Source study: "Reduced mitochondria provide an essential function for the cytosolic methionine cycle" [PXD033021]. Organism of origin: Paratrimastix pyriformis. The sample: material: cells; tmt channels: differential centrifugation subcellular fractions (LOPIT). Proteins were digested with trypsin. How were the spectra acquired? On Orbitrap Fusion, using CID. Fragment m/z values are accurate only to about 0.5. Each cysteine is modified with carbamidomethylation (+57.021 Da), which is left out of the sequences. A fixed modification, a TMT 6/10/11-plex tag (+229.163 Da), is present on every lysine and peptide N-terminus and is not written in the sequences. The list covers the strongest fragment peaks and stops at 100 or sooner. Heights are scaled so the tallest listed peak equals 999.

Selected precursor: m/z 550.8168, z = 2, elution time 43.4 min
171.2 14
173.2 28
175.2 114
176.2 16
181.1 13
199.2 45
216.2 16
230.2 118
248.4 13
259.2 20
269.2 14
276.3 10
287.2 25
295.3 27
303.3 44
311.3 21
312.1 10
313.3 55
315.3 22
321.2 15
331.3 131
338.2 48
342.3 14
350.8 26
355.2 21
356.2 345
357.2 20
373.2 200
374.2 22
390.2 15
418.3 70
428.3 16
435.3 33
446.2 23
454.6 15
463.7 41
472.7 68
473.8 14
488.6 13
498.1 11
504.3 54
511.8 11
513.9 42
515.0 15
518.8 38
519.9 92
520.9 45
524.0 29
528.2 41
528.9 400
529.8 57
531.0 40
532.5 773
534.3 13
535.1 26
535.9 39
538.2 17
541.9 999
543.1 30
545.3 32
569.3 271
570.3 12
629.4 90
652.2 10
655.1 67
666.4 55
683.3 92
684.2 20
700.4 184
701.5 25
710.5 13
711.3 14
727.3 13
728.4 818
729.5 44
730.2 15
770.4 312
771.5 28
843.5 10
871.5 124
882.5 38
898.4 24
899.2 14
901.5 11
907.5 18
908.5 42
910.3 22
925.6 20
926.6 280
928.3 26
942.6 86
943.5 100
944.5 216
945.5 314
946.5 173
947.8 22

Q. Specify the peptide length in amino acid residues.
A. The peptide is 8 residues long.

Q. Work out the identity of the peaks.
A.
- y1 +R, 175.2
- y3 +PT, 373.2
- y5 +PV, 569.3
- y7 +SN, 770.4
- b1 +T, 331.3
- b2 +S, 418.3
- b3 +N, 532.5
- b4 +P, 629.4
- b5 +V, 728.4
- b7 +PT, 926.6
- y2-NH3, 259.2
- y3-H2O, 355.2
- y3-NH3, 356.2
- y6-NH3, 666.4
- b7-H2O, 908.5
- a1, 303.3
- a3, 504.3
- prec-H2O++, 541.9
- y3-NH3 M+1, 357.2
- y3 M+1, 374.2
- y5 M+1, 570.3
- b5 M+1, 729.5
- y7 M+1, 771.5

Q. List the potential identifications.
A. TSNPVPTR
P(correct): 0.99
Alternatives: none in contention